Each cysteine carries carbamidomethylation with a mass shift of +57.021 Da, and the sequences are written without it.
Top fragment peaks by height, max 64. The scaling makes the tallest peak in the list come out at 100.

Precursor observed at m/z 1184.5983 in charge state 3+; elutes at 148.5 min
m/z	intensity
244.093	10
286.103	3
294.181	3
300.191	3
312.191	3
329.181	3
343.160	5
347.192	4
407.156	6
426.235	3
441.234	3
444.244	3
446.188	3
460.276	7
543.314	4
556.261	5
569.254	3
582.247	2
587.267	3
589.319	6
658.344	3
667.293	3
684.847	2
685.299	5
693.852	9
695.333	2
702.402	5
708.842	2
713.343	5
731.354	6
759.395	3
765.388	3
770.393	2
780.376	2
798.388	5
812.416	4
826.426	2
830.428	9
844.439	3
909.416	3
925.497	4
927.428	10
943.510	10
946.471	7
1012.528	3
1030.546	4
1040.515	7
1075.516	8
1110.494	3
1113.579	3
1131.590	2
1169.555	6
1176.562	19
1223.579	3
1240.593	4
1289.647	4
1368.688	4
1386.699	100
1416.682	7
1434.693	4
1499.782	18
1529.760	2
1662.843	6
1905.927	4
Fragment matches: y3+ +EAK (347.192) | y4+ +L (460.276) | y5+ +E (589.319) | y6+ +L (702.402) | y8+ +DE (946.471) | y9+ +E (1075.516) | y10+ +T (1176.562) | y11+ +L (1289.647) | y12+ +P (1386.699) | y12++ (693.852) | y13+ +L (1499.782) | y14+ +Y (1662.843) | y16+ +DQ (1905.927) | b3+ +LVS (300.191) | b5+ +SG (444.244) | b6+ +V (543.314) | b7+ +D (658.344) | b8+ +T (759.395) | b9+ +A (830.428) | b10+ +L (943.510) | b11+ +S (1030.546) | b12+ +T (1131.590) | b15+ +SES (1434.693) | y3-H2O+ (329.181) | y12-H2O+ (1368.688) | y12-H2O++ (684.847) | b5-H2O+ (426.235) | b9-H2O+ (812.416) | b10-H2O+ (925.497) | b11-H2O+ (1012.528) | b12-H2O+ (1113.579) | b15-H2O+ (1416.682) | b16-H2O+ (1529.760) | int(DQ) (244.093) | int(PLT-H2O) (294.181) | int(PLT) (312.191) | int(VDQ) (343.160) | int(DQY) (407.156) | int(PLTE) (441.234) | int(PLTED) (556.261) | int(PLTEDE) (685.299)
Proposed peptide: LVSSGVDTALSTSESLVDQYLPLTEDELELEAK
Conf.: 99%
Alternatives: none
Modifications: none | Formula: C154H251N35O60 | Monoisotopic mass: 3550.7666 Da | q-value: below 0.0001 | Protein match: Perilipin (plin2, A0A8C4I1R3) | Location: 171-203 | Organism: Dicentrarchus labrax | Precursor neutral mass: 3550.773 Da | Order not shown by the fragments: L1-S3, S4-G5, S13-S15, L16-V17, D18-Q19, D26-E27, E31-K33

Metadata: The sample originates from Dicentrarchus labrax. Sample details: material: liver; time: 85 days of feeding. Protease used: trypsin. What were the spectra measured on? Q Exactive.